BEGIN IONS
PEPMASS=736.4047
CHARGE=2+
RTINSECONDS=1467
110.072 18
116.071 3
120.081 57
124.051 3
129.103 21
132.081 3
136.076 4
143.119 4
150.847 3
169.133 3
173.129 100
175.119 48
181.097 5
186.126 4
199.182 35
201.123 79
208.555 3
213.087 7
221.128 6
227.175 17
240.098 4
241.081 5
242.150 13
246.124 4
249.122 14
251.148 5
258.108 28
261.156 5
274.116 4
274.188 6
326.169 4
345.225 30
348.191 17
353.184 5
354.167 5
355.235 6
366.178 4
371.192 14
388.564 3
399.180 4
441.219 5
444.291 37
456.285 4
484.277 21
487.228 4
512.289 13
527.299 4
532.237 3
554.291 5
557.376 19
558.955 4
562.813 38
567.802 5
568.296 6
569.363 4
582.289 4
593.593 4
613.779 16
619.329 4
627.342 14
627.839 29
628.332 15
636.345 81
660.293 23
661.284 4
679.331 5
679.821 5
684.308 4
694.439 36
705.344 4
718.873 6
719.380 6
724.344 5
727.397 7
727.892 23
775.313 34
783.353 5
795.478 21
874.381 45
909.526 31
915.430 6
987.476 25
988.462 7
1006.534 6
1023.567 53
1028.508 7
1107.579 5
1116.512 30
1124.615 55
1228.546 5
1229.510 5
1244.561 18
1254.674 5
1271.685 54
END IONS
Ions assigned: 110.072 H immonium | 120.081 F immonium | 173.129 a2 | 175.119 y1 | 201.123 b2 | 221.128 internal FT-CO | 249.122 internal FT | 251.148 internal HI | 274.188 y2 | 345.225 y3 | 348.191 b3 | 444.291 y4 | 512.289 y9 2+ | 557.376 y5 | 562.813 y10 2+ | 627.342 y11-H2O 2+ | 636.345 y11 2+ | 660.293 b6-NH3 | 694.439 y6 | 727.397 prec-H2O 2+ | 727.892 prec-NH3 2+ | 795.478 y7 | 909.526 y8 | 915.430 b8 | 1006.534 y9-NH3 | 1023.567 y9 | 1028.508 b9 | 1107.579 y10-NH3 | 1124.615 y10 | 1271.685 y11
Proposed peptides:
1. TVFTNNTHIVAVR (secure)
Share of listed intensity explained: 61%
Bonds covered: 11 of 12
Protein match: RING-type E3 ubiquitin-protein ligase PPIL2 (PPIL2, Q13356)

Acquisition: Taxon: Homo sapiens. Sample details: run type: fraction series; strain: Hep3B; material: cells; health: hepatocellular carcinoma; method: Q Exactive, data-dependent LC-MS/MS; fraction: fraction 11. Fragmentation technique: HCD.